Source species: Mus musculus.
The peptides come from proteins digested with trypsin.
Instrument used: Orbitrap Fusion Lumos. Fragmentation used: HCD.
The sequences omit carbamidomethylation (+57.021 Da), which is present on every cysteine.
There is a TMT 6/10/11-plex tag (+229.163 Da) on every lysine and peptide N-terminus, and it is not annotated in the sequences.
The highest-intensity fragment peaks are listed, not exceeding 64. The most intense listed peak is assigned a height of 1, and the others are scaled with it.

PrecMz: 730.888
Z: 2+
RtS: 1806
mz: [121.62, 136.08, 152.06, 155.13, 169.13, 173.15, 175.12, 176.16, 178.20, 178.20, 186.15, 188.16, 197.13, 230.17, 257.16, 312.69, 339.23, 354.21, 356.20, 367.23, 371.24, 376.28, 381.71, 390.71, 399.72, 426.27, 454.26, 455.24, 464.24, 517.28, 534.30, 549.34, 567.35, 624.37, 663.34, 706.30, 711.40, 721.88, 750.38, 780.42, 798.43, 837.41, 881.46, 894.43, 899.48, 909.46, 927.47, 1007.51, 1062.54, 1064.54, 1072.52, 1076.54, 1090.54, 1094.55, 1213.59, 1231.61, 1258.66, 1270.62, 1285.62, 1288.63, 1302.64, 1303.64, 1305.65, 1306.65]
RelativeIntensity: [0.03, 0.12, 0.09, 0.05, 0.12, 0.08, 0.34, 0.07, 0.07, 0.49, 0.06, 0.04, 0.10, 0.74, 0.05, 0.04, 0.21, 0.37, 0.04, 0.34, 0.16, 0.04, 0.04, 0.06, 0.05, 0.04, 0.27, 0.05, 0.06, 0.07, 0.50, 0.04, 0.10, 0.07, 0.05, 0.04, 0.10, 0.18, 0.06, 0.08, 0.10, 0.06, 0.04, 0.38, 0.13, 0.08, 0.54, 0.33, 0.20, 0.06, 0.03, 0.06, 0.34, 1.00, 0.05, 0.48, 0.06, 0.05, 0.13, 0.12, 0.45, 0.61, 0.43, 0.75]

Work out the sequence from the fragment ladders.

The neutral mass of the precursor (m/z 730.888, 2+) is 1459.761 Da.

y ions in order from the C-terminus, measured from water plus a proton (19.018):
y1 175.12: +156.10 = R
y3 371.24: +196.12 = a gap (could be P + V, in either order)
y4 534.30: +163.06 = Y
y5 663.34: +129.04 = E
y6 750.38: +87.04 = S
y7 837.41: +87.03 = S
y8 894.43: +57.02 = G
y9 1007.51: +113.08 = L/I
y10 1094.55: +87.04 = S
Delta mass, final y ion to intact peptide (MH+): 366.22 = H with the terminal +229.16

With a proton (1.007) as the starting point, the b ladder from the N-terminus reads:
b1 367.23: +366.22 = H with the terminal +229.16
b2 454.26: +87.03 = S
b3 567.35: +113.09 = L/I
b4 624.37: +57.02 = G
b5 711.40: +87.03 = S
b6 798.43: +87.03 = S
b7 927.47: +129.04 = E
b8 1090.54: +163.07 = Y
Delta (MH+ - H2O - last b): 352.22 = a gap, left open

Together the steps give HSLGSSEY[gap 196.12]R, with each open stretch written as its mass. L is written for L/I.

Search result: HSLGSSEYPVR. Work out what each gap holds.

196.12 = PV (calculated 196.121)
Peptide mass: 1459.762 Da (calculated).

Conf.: confident
Annotated peaks: immonium Y at 136.08; internal PV-CO at 169.13; y1 at 175.12; internal PV at 197.13; intact tag at 230.17; y2-NH3 at 257.16; a1 at 339.23; y3-NH3 at 354.21; b5++ at 356.20; b1 at 367.23; y3 at 371.24; b6-H2O++ at 390.71; b6++ at 399.72; a2 at 426.27; b2 at 454.26; b7-H2O++ at 455.24; b7++ at 464.24; y4-NH3 at 517.28; y4 at 534.30; b3-H2O at 549.34; b3 at 567.35; b4 at 624.37; y5 at 663.34; b5 at 711.40; precursor-H2O++ at 721.88; y6 at 750.38; b6-H2O at 780.42; b6 at 798.43; y7 at 837.41; y8 at 894.43; a7 at 899.48; b7-H2O at 909.46; b7 at 927.47; y9 at 1007.51; a8 at 1062.54; b8-H2O at 1072.52; y10-H2O at 1076.54; b8 at 1090.54; y10 at 1094.55